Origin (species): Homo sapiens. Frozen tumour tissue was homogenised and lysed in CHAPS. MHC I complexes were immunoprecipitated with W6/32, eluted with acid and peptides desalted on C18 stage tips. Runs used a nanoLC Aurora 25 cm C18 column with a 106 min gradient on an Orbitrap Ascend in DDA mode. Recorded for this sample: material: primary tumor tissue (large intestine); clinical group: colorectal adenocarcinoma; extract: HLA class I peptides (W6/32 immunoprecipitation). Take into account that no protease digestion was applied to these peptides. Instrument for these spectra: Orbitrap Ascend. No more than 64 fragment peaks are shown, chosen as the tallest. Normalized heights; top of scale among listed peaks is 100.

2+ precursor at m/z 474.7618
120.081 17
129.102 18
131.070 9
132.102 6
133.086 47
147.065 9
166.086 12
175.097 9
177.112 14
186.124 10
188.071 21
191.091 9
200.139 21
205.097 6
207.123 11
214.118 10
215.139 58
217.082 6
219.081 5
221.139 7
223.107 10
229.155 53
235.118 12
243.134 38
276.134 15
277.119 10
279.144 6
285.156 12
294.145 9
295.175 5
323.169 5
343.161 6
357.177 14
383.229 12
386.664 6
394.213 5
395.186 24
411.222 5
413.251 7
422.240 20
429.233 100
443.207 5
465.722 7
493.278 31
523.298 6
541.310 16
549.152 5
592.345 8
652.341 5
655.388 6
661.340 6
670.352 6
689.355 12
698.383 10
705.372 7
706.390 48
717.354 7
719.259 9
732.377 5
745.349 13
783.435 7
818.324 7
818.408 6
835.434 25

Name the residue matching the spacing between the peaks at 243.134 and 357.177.
The difference is 114.043, which corresponds to asparagine (N), residue mass 114.043.

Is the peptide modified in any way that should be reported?
Nope.

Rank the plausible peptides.
IENVAKQF [98%]

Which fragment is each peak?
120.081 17 imm F
129.102 18 n/a
131.070 9 n/a
132.102 6 n/a
133.086 47 n/a
147.065 9 n/a
166.086 12 y1
175.097 9 n/a
177.112 14 n/a
186.124 10 n/a
188.071 21 n/a
191.091 9 n/a
200.139 21 n/a
205.097 6 n/a
207.123 11 n/a
214.118 10 n/a
215.139 58 a2
217.082 6 n/a
219.081 5 n/a
221.139 7 n/a
223.107 10 n/a
229.155 53 n/a
235.118 12 n/a
243.134 38 b2
276.134 15 y2-H2O
277.119 10 y2-NH3
279.144 6 n/a
285.156 12 internal NVA
294.145 9 y2
295.175 5 n/a
323.169 5 n/a
343.161 6 internal ENV
357.177 14 b3
383.229 12 n/a
386.664 6 n/a
394.213 5 n/a
395.186 24 n/a
411.222 5 n/a
413.251 7 internal NVAK
422.240 20 y3
429.233 100 n/a
443.207 5 n/a
465.722 7 n/a
493.278 31 y4
523.298 6 n/a
541.310 16 n/a
549.152 5 n/a
592.345 8 y5
652.341 5 n/a
655.388 6 n/a
661.340 6 n/a
670.352 6 n/a
689.355 12 n/a
698.383 10 n/a
705.372 7 n/a
706.390 48 y6
717.354 7 n/a
719.259 9 n/a
732.377 5 n/a
745.349 13 n/a
783.435 7 b7
818.324 7 n/a
818.408 6 y7-NH3
835.434 25 y7

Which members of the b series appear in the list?
b2, b3 and b7.

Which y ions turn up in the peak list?
y1, y2, y3, y4, y5, y6 and y7.

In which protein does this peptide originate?
N-acylneuraminate cytidylyltransferase (CMAS, Q8NFW8), residues 97 to 104.